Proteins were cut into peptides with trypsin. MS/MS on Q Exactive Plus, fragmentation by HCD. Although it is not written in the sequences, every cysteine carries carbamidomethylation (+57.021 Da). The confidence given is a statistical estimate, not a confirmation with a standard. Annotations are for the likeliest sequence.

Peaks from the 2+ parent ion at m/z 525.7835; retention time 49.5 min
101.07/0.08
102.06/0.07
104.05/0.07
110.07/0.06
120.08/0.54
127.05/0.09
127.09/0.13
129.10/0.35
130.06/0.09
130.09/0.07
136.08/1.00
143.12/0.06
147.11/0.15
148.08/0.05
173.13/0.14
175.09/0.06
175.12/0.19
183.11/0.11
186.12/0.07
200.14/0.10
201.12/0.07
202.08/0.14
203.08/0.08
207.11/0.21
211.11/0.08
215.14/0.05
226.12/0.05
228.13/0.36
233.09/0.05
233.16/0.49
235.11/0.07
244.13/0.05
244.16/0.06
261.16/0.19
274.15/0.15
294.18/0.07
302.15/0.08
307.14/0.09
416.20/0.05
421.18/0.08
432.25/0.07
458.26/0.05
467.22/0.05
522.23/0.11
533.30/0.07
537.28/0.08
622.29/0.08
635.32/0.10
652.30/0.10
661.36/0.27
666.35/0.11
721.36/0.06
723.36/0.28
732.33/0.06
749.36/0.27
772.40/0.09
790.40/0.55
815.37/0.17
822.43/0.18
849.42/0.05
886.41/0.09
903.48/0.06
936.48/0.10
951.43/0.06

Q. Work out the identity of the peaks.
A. 175.12 = y1 +R, 432.25 = y4 +SAV, 533.30 = y5 +T, 661.36 = y7 +GA, 790.40 = y8 +E, 903.48 = y9 +L, 261.16 = b2 +FL, 772.40 = y8-18, 233.16 = a2, 102.06 = E immonium, 120.08 = F immonium

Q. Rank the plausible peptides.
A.
1. FLEGATSAVR 0.99

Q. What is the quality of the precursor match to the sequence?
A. The computed m/z is 525.7826; the error is therefore +1.8 ppm.